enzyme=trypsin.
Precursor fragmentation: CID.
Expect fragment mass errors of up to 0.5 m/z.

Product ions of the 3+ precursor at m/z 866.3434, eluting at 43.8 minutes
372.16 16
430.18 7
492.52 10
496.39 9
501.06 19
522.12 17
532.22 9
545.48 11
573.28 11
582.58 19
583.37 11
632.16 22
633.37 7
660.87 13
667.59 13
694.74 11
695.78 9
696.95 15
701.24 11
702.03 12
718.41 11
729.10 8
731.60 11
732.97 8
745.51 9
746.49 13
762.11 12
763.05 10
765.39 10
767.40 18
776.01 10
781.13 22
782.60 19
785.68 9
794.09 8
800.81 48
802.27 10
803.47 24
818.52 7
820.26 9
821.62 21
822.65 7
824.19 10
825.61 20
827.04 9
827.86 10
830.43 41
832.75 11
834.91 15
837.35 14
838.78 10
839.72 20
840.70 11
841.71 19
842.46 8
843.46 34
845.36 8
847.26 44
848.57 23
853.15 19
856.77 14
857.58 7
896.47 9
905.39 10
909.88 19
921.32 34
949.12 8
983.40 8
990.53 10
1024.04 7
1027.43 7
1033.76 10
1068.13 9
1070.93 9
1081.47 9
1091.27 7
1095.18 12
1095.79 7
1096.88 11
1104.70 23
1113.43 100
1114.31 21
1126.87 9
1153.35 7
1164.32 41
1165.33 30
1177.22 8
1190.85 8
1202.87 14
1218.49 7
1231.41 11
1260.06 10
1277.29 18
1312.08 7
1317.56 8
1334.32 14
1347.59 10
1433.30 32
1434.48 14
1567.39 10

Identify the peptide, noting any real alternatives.
VPNFDQSDSDGDGVGDAC(cam)DNC(cam)PQK
Probability correct: 99%

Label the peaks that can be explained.
372.16 = y3; 430.18 = a4; 532.22 = y4; 573.28 = b5; 632.16 = y11 2+; 660.87 = y12 2+; 667.59 = b13 2+; 701.24 = b6; 718.41 = y13 2+; 803.47 = b16 2+; 838.78 = b17 2+ or y16-H2O 2+; 905.39 = y17 2+; 909.88 = b18-H2O 2+; 921.32 = y7; 949.12 = y18 2+; 1113.43 = b21 2+; 1164.32 = y10; 1165.33 = y10 M+1; 1277.29 = b12; 1334.32 = b13; 1433.30 = b14; 1434.48 = b14 M+1

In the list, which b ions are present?
b5, b6, b12, b13, b14, b16 and b21.

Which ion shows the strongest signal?
What appears at m/z 1113.43 is b21 2+, namely the first 21 residues (VPNFDQSDSDGDGVGDACDNC), charge 2+.

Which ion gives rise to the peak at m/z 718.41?
Assignment for m/z 718.41: y13 2+, i.e. the last 13 residues (DGVGDACDNCPQK), charge 2+.